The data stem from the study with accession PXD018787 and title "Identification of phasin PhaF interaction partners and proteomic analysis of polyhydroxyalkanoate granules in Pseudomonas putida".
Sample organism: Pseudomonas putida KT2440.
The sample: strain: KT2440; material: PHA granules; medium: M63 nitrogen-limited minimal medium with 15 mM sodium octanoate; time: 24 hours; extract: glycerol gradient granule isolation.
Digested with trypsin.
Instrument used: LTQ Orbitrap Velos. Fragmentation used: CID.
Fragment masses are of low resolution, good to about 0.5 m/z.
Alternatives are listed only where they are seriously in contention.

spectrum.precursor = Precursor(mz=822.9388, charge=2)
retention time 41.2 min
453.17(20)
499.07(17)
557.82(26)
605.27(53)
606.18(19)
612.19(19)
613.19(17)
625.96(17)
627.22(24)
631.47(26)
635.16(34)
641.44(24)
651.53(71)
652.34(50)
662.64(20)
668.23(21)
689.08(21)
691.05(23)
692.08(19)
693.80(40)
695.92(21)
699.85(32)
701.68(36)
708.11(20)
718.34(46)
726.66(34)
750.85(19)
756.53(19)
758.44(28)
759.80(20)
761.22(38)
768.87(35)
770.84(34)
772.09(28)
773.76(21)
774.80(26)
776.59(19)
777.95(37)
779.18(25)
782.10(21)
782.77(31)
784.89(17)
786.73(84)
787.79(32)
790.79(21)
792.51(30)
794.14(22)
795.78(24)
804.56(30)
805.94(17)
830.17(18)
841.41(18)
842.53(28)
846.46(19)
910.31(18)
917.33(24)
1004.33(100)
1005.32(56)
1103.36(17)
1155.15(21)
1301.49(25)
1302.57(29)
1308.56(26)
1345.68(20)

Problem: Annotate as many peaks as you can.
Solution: 631.47 is y6, 718.34 is y7, 846.46 is y8, 917.33 is y9, 1004.33 is y10, 651.53 is y13++, 758.44 is y15++, 641.44 is b6, 1005.32 is y10 M+1

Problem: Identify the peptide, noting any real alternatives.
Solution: EITPTVSAQSGTVQVK
Confidence: confident, 99%
Other contenders: nothing close

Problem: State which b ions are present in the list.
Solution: b6.

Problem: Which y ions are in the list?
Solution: y6, y7, y8, y9, y10, y13 and y15.

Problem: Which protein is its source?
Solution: HlyD family secretion protein (PP_5175, Q88CK5), residues 241 to 256.